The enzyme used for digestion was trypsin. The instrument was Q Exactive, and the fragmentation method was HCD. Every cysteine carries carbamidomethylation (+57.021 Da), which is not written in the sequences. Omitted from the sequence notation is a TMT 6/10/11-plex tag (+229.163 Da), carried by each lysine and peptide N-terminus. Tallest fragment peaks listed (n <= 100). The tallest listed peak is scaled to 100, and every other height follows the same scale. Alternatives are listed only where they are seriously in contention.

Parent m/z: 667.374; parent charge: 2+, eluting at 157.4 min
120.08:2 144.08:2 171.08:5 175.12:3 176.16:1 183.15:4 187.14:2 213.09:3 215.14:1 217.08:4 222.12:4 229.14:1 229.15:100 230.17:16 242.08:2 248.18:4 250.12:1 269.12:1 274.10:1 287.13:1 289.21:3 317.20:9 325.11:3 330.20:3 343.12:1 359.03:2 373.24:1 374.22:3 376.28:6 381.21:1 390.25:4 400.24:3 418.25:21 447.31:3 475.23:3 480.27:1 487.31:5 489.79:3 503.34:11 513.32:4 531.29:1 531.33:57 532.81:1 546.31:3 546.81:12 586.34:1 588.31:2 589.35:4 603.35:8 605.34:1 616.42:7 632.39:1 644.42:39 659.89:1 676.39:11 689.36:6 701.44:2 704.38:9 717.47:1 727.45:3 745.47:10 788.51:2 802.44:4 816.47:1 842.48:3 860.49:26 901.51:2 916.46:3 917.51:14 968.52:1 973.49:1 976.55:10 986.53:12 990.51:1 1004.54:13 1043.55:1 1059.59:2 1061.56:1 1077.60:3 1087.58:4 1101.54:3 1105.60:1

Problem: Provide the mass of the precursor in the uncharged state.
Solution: The calculation (m/z − 1.00728) × 2 returns 1332.733 Da.

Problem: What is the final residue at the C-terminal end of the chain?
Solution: L/I = leucine or isoleucine.

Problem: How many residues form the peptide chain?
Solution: It contains 11 residues.

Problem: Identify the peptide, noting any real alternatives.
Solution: STLITDGSTPI
Chance of being right: 0.99

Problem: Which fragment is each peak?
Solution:
- y(2), 229.15
- b(3), 531.33
- b(4), 644.42
- b(6), 860.49
- b(2), 418.25
- tag ion, 230.17
- b(7), 917.51
- b(8), 1004.54
- b(8)-H2O, 986.53
- a(3), 503.34
- b(5), 745.47
- a(8), 976.55
- b(1), 317.20
- a(4), 616.42
- b(3)-H2O, 513.32
- int TD, 217.08
- a(2), 390.25
- b(9)-H2O, 1087.58
- a(9), 1077.60
- y(3), 330.20
- a(1), 289.21
- b(6)-H2O, 842.48
- b(5)-H2O, 727.45
- b(2)-H2O, 400.24
- int TL-CO, 187.14
- b(9), 1105.60
- a(5), 717.47
- int TL, 215.14
- int TDG, 274.10

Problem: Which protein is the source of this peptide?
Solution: Major vault protein (MVP, Q14764), residues 829 to 839.